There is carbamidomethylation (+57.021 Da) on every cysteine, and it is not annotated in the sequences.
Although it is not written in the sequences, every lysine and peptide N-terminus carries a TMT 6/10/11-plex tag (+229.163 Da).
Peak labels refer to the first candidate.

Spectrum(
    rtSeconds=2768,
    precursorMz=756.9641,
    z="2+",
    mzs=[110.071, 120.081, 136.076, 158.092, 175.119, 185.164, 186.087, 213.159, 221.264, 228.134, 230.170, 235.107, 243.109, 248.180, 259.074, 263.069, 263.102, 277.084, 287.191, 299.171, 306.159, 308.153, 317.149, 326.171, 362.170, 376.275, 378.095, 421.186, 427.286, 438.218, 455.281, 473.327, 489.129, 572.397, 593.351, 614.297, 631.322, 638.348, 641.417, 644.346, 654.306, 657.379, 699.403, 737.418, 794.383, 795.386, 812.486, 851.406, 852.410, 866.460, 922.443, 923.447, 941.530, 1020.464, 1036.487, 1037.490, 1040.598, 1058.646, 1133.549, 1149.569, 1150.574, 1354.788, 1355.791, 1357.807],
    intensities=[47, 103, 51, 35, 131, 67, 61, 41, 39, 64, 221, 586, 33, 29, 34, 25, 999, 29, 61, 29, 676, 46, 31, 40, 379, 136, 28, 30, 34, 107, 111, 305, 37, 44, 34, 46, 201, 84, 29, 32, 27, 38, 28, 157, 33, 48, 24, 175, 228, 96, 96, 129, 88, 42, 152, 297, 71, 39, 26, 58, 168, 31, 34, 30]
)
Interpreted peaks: [(376.275, "y(1)"), (473.327, "y(2)"), (572.397, "y(3)"), (1058.646, "y(7)"), (287.191, "b(1)"), (455.281, "b(3)"), (699.403, "b(5)"), (812.486, "b(6)"), (941.530, "b(7)"), (1040.598, "b(8)"), (427.286, "a(3)"), (120.081, "Imm-F"), (230.170, "tag ion")]
Peptide: GPAPFLEVPK [85%]
PTMs: only the fixed ones
Formula: C67[13C]8H119N13[15N]2O17
Bond coverage: 7 of 9
Protein match: (Fe-S)-binding protein (DQK91_17340, A0A6P1ZEM3)
Organism: Oceanidesulfovibrio marinus
Order taken from the database: P2-A3, P4-F5

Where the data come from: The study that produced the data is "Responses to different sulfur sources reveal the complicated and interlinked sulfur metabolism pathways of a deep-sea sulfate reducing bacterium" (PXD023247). The analysed material came from Oceanidesulfovibrio marinus. Experimental condition: run type: fraction series; strain: CS1; material: cells. The proteins were cleaved with trypsin. Acquisition details: instrument Q Exactive Plus, fragmentation HCD.